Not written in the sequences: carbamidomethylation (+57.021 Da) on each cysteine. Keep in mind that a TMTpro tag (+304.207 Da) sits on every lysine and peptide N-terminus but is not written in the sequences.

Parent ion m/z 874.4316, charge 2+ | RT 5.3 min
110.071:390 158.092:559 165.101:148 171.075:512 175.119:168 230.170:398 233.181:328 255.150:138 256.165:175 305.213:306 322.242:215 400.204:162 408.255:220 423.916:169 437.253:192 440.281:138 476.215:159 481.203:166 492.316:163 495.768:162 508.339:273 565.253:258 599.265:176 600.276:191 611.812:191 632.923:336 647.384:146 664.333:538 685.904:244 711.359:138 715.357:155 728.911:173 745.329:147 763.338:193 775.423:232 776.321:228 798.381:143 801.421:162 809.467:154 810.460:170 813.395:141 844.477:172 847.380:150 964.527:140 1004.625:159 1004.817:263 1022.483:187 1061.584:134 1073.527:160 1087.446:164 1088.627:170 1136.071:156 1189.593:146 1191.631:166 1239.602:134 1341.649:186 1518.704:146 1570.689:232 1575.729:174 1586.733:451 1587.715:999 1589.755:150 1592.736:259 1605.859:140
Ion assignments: y_1+ +R = 175.119, y_5+ = 715.357, b_3+ +CAQ = 664.333, y_1-NH3+ = 158.092, a_1+ = 437.253, tag ion = 305.213
Ranking:
1. CAQPTNGMVYFR, 0.35

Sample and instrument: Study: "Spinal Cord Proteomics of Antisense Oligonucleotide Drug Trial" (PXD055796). organism=Homo sapiens. Conditions of this sample: run type: fraction series; material: spinal cord tissue; extract: high-pH reversed-phase peptide fraction; fraction: 87. enzyme=trypsin. Data were collected with HCD fragmentation on Orbitrap Astral.